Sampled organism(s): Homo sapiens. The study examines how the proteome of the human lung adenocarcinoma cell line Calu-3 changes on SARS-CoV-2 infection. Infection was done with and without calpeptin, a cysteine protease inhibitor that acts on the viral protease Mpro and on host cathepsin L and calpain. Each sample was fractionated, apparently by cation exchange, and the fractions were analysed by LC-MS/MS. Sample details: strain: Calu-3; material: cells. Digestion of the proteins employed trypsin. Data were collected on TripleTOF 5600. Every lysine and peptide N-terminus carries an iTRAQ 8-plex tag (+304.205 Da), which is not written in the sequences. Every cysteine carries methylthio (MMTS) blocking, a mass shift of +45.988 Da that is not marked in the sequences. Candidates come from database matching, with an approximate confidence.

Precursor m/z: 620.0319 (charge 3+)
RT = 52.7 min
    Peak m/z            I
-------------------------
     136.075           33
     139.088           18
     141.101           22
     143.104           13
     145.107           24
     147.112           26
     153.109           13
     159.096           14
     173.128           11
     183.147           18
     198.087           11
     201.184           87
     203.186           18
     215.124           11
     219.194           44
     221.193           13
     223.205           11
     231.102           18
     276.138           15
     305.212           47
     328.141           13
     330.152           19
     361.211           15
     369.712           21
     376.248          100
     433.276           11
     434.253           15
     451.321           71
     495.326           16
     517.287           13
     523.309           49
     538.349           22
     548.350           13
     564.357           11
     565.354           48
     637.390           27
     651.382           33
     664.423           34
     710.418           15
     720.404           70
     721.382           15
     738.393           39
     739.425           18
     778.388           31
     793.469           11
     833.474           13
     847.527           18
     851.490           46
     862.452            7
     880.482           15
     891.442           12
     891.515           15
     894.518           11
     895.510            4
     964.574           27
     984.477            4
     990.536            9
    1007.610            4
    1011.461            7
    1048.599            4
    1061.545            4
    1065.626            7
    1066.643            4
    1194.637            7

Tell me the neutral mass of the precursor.
Neutral mass: 1857.074 Da; formula: (m/z − 1.00728) × 3.

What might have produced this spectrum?
AFQSLLTEVNK - 99%

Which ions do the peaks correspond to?
- 305.212: cleaved tag
- 376.248: b1
- 451.321: y1
- 495.326: a2
- 523.309: b2
- 565.354: y2
- 651.382: b3
- 664.423: y3
- 720.404: b4-H2O
- 721.382: b4-NH3
- 793.469: y4
- 833.474: b5-H2O
- 851.490: b5
- 894.518: y5
- 964.574: b6
- 1007.610: y6
- 1048.599: b7-NH3
- 1065.626: b7